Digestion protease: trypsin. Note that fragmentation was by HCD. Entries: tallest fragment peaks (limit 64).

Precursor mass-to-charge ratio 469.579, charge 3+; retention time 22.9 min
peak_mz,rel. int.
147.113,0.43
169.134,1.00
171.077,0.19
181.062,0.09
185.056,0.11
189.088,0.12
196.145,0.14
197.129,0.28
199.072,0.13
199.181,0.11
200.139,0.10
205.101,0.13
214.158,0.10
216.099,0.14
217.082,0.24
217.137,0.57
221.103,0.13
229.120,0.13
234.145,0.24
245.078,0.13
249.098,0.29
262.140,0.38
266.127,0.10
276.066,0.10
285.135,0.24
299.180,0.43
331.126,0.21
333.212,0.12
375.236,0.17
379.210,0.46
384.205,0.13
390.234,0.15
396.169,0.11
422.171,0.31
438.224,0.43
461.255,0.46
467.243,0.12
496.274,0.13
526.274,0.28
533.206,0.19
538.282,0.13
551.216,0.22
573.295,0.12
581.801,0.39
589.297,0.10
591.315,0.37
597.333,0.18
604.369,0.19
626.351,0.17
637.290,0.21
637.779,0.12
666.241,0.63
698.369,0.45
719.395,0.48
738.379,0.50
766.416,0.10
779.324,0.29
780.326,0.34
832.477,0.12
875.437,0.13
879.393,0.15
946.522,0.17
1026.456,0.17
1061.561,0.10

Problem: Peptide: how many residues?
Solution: A total of 12 residues.

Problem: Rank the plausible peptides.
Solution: {"LMTDNIDTLKDK": "99%"}

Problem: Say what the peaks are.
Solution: {"147.113": "y1", "217.137": "a2", "262.140": "y2", "331.126": "internal TDN", "390.234": "y3", "573.295": "b10^2", "581.801": "y10^2", "604.369": "y5", "719.395": "y6", "832.477": "y7", "946.522": "y8", "1061.561": "y9"}

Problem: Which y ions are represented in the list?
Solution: y1, y2, y3, y5, y6, y7, y8, y9 and y10.

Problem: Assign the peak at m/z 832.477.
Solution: The m/z 832.477 peak is y7, meaning the last 7 residues (IDTLKDK), charge 1+.

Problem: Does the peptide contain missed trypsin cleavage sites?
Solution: 1, located after K10.

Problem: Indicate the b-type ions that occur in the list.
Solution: b10.